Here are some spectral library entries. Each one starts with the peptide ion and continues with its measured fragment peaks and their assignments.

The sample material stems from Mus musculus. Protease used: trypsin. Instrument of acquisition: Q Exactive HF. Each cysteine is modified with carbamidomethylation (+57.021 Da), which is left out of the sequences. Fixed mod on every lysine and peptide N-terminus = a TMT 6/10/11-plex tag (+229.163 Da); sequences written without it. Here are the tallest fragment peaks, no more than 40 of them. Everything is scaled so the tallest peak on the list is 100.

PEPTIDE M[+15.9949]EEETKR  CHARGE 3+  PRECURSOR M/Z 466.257
pic 101.072 intensité 6.2
pic 102.056 intensité 19.5 "imm E"
pic 110.072 intensité 15.4
pic 112.088 intensité 9.5 "imm R-17"
pic 116.071 intensité 6.5
pic 143.118 intensité 10.2
pic 158.093 intensité 10.5 "y1-17"
pic 175.119 intensité 40.6 "y1"
pic 230.171 intensité 61.5 "whole tag"
pic 241.082 intensité 6.1
pic 266.692 intensité 8.7 "y2^2+"
pic 313.208 intensité 7.6
pic 317.216 intensité 21.8 "y3^2+"
pic 344.222 intensité 9.7
pic 376.276 intensité 30.0
pic 381.738 intensité 17.6 "y4^2+"
pic 388.239 intensité 11.9
pic 392.237 intensité 12.0
pic 408.743 intensité 21.9
pic 416.244 intensité 48.4
pic 442.251 intensité 22.5 "b2-64"
pic 444.589 intensité 9.1
pic 444.923 intensité 100.0 "prec-64^3+"
pic 461.247 intensité 6.2
pic 475.343 intensité 7.8
pic 504.334 intensité 6.3
pic 510.779 intensité 15.8 "y6^2+"
pic 515.352 intensité 9.3 "y2-17"
pic 543.297 intensité 10.1
pic 552.300 intensité 14.8
pic 571.293 intensité 22.8 "b3-64"
pic 579.304 intensité 10.3
pic 580.810 intensité 13.2
pic 587.818 intensité 18.8
pic 588.318 intensité 40.9
pic 589.823 intensité 32.7
pic 616.400 intensité 8.4 "y3-17"
pic 700.339 intensité 11.3 "b4-64"
pic 1018.504 intensité 8.5
pic 1024.515 intensité 6.3
ID confidence: 0.99

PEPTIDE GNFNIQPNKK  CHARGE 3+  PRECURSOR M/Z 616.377
pic 101.071 intensité 6.9 "imm Q"
pic 110.072 intensité 6.3
pic 120.081 intensité 8.3 "imm F"
pic 173.150 intensité 5.5
pic 176.160 intensité 6.6
pic 186.153 intensité 6.0
pic 188.160 intensité 9.5
pic 230.170 intensité 100.0 "whole tag"
pic 247.196 intensité 4.5
pic 248.181 intensité 5.1
pic 262.119 intensité 4.3 "int(NF)"
pic 287.191 intensité 7.8 "b1"
pic 331.217 intensité 4.3
pic 343.254 intensité 5.8
pic 358.229 intensité 5.2
pic 373.241 intensité 5.1 "a2"
pic 376.276 intensité 23.6 "y1"
pic 401.235 intensité 17.2 "b2"
pic 433.297 intensité 4.4
pic 472.819 intensité 13.6 "y4^2+"
pic 520.308 intensité 11.5 "a3"
pic 528.336 intensité 5.3 "y5-17^2+"
pic 548.303 intensité 17.3 "b3"
pic 634.351 intensité 7.6 "a4"
pic 662.346 intensité 52.2 "b4"
pic 733.535 intensité 4.9 "y2"
pic 747.436 intensité 13.2 "a5"
pic 775.432 intensité 15.3 "b5"
pic 786.507 intensité 7.1
pic 787.505 intensité 13.1
pic 789.515 intensité 7.8
pic 790.512 intensité 10.6
pic 837.484 intensité 4.8
pic 845.498 intensité 9.7
pic 847.582 intensité 4.9 "y3"
pic 875.494 intensité 5.1 "a6"
pic 903.490 intensité 15.1 "b6"
pic 944.630 intensité 25.5 "y4"
pic 1055.661 intensité 5.6 "y5-17"
pic 1532.855 intensité 3.9
ID confidence: 0.99

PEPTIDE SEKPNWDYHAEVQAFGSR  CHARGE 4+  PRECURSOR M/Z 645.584
pic 101.071 intensité 2.9 "imm Q"
pic 110.072 intensité 81.7 "imm H"
pic 120.081 intensité 8.0 "imm F"
pic 136.076 intensité 15.8 "imm Y"
pic 158.093 intensité 7.6 "y1-17"
pic 159.092 intensité 5.8 "imm W"
pic 175.119 intensité 14.0 "y1"
pic 201.087 intensité 3.7 "int(AE)"
pic 209.103 intensité 4.6 "int(HA)"
pic 230.170 intensité 25.3 "whole tag"
pic 273.135 intensité 4.5 "int(NW-28)"
pic 284.104 intensité 3.2
pic 301.130 intensité 8.5 "int(NW)"
pic 302.147 intensité 3.7 "y3-17"
pic 319.173 intensité 4.4 "y3"
pic 376.276 intensité 7.0
pic 388.257 intensité 3.6
pic 402.255 intensité 13.5 "b3^2+"
pic 446.244 intensité 5.8 "b2"
pic 449.214 intensité 4.1 "y4-17"
pic 466.242 intensité 4.4 "y4"
pic 507.803 intensité 13.0 "b5^2+"
pic 514.298 intensité 3.4
pic 529.949 intensité 3.4
pic 537.279 intensité 9.9 "y5"
pic 539.616 intensité 3.3
pic 586.845 intensité 4.4
pic 593.828 intensité 3.1
pic 600.844 intensité 4.9 "b6^2+"
pic 609.355 intensité 3.2
pic 648.312 intensité 4.9 "y6-17"
pic 657.856 intensité 8.0
pic 658.357 intensité 100.0 "b7^2+"
pic 665.337 intensité 12.5 "y6"
pic 725.891 intensité 6.6
pic 739.889 intensité 19.8 "b8^2+"
pic 764.406 intensité 12.4 "y7"
pic 893.450 intensité 12.0 "y8"
pic 964.485 intensité 19.4 "y9"
pic 1158.579 intensité 5.5
ID confidence: 0.99